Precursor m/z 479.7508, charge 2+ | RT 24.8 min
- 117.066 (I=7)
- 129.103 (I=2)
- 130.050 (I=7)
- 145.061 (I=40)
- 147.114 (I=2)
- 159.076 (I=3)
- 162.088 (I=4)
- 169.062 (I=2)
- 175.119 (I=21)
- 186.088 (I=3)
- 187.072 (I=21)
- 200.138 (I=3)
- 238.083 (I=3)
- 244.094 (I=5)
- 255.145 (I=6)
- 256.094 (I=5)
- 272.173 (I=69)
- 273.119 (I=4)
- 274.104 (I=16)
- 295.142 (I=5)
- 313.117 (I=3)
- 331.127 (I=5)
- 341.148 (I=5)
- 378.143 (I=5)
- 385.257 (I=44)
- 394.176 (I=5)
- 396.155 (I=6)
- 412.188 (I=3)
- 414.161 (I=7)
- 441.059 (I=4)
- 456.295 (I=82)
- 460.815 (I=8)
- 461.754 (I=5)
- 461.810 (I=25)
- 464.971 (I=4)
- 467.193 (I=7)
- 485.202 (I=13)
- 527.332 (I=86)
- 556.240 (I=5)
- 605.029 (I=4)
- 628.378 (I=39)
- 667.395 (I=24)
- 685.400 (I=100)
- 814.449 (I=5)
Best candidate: SGQ(deam)GTAALPR
Certainty: 99%
Other possibilities: n/a
PTMs: deamidation on Q3
Calculated mass: 957.4880 Da
Precursor error: -1.0 ppm
Bonds covered: 8 of 9
Source protein: TBC1 domain family member 9 (TBC1D9, Q6ZT07)
Taxon: Homo sapiens
Precursor neutral mass: 957.487 Da
What each peak is:
- 117.066 (I=7) [a2]
- 129.103 (I=2) [?]
- 130.050 (I=7) [?]
- 145.061 (I=40) [b2]
- 147.114 (I=2) [?]
- 159.076 (I=3) [GT internal]
- 162.088 (I=4) [?]
- 169.062 (I=2) [?]
- 175.119 (I=21) [y1]
- 186.088 (I=3) [?]
- 187.072 (I=21) [GQ(deam) internal]
- 200.138 (I=3) [?]
- 238.083 (I=3) [?]
- 244.094 (I=5) [GQ(deam)G internal]
- 255.145 (I=6) [y2-NH3]
- 256.094 (I=5) [b3-H2O]
- 272.173 (I=69) [y2]
- 273.119 (I=4) [?]
- 274.104 (I=16) [b3]
- 295.142 (I=5) [?]
- 313.117 (I=3) [b4-H2O]
- 331.127 (I=5) [b4]
- 341.148 (I=5) [?]
- 378.143 (I=5) [?]
- 385.257 (I=44) [y3]
- 394.176 (I=5) [?]
- 396.155 (I=6) [?]
- 412.188 (I=3) [?]
- 414.161 (I=7) [b5-H2O]
- 441.059 (I=4) [?]
- 456.295 (I=82) [y4]
- 460.815 (I=8) [?]
- 461.754 (I=5) [?]
- 461.810 (I=25) [?]
- 464.971 (I=4) [?]
- 467.193 (I=7) [?]
- 485.202 (I=13) [b6-H2O]
- 527.332 (I=86) [y5]
- 556.240 (I=5) [b7-H2O]
- 605.029 (I=4) [?]
- 628.378 (I=39) [y6]
- 667.395 (I=24) [y7-H2O]
- 685.400 (I=100) [y7]
- 814.449 (I=5) [y8]

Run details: Derived from Homo sapiens. The peptides come from proteins digested with trypsin. Fragmentation | HCD.